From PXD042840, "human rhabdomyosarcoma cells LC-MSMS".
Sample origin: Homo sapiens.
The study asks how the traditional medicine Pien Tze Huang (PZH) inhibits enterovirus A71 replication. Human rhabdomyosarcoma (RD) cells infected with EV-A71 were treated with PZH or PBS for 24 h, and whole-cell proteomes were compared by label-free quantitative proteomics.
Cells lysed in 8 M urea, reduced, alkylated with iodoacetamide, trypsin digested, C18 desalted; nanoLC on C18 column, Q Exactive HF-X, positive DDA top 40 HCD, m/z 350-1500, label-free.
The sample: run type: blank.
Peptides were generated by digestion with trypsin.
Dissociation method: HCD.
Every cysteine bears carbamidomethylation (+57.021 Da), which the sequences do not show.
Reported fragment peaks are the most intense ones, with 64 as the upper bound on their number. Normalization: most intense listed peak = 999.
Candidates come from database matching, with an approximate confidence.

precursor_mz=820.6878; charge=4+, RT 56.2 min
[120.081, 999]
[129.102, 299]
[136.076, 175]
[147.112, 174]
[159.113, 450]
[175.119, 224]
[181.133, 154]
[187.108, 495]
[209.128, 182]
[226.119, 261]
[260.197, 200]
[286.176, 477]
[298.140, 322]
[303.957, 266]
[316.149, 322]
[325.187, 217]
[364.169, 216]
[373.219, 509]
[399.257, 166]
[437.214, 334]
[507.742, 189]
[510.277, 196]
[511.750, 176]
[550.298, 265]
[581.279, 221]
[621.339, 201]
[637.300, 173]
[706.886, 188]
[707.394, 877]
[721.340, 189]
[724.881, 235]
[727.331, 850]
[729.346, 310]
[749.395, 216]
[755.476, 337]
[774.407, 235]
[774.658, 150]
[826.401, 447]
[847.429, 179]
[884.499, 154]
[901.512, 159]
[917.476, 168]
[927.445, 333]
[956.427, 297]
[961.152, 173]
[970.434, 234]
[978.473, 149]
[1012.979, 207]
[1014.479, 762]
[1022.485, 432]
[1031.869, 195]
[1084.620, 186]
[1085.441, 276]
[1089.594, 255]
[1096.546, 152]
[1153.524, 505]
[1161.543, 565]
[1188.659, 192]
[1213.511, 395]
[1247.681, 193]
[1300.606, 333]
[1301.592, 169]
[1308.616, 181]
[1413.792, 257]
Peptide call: SVVLMSHLGRPDGVPM[Oxidation]PDKYSLEPVAVELK
Est. probability: 85%
Mods: oxidation on M16; Theoretical neutral mass: 3278.7043 Da; Error: +5.4 ppm; Explained intensity: 21%; Bond coverage: 11 of 29; Protein: Phosphoglycerate kinase 1 (PGK1, P00558); Protein positions: 57-86; Observed mass: 3278.722 Da; Order taken from the database: S1-V2, S6-V14, P15-K19, S21-L22, P24-E28
Fragment assignments:
mz,ion
147.112,y1
260.197,y2
755.476,y7
884.499,y8
1084.620,y10
1247.681,y11
917.476,y25^3
961.152,y26^3
1031.869,y28^3
187.108,b2
286.176,b3
399.257,b4
724.881,b14^2
129.102,y1-H2O
159.113,a2
136.076,immonium Y
Likely also present: DALHLAQTNGMFFSTVGCHPTR [z=3] - y1 175.119, y3 373.219, b4 437.214, y4 510.277, b5 550.298, y6 727.331, b7 749.395, y7 826.401, y8 927.445, y9 1014.479, y10 1161.543, y11 1308.616